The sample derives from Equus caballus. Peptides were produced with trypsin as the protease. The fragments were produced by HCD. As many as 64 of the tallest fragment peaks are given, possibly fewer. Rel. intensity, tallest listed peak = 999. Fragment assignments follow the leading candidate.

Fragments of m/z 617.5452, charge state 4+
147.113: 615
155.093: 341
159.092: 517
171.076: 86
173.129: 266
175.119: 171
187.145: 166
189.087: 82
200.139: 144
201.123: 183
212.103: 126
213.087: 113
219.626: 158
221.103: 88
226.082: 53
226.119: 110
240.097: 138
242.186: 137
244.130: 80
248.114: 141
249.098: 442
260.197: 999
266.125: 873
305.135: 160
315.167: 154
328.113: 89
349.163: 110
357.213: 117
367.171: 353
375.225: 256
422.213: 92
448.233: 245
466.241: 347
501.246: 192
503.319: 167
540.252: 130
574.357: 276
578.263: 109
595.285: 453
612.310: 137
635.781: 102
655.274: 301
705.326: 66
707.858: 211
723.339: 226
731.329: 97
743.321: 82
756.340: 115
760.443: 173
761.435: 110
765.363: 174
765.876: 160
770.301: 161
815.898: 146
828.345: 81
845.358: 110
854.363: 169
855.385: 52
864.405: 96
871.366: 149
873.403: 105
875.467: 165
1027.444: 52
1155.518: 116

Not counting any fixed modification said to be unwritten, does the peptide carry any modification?
Nope.

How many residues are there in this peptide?
Number of residues: 21.

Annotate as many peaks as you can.
147.113 is y1; 260.197 is y2; 375.225 is y3; 503.319 is y4; 574.357 is y5; 760.443 is y6; 875.467 is y7; 707.858 is y12^2; 765.363 is y13^2; 815.898 is y14^2; 266.125 is b2; 367.171 is b3; 466.241 is b4; 595.285 is b5; 723.339 is b6; 854.363 is b15^2; 242.186 is y2-H2O; 357.213 is y3-H2O; 864.405 is y15-NH3^2; 248.114 is b2-H2O; 249.098 is b2-NH3; 349.163 is b3-H2O; 448.233 is b4-H2O; 578.263 is b5-NH3; 705.326 is b6-H2O; 845.358 is b15-H2O^2; 173.129 is int(TV-CO); 200.139 is int(AK); 201.123 is int(TV); 212.103 is int(NP); 213.087 is int(PD); 244.130 is int(KD); 315.167 is int(AKD); 328.113 is int(PDD); 501.246 is int(DWAK); 159.092 is imm. W

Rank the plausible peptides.
HQTVEQNTDGRNPDDWAKDLK
Certainty: 99%

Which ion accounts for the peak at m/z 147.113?
m/z 147.113: y1, the last residue (K), charge 1+.

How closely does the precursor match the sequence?
m/z (calc) = 617.5454; error = -0.3 ppm.

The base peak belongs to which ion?
Peak m/z 260.197 -> y2: the last 2 residues (LK), charge 1+.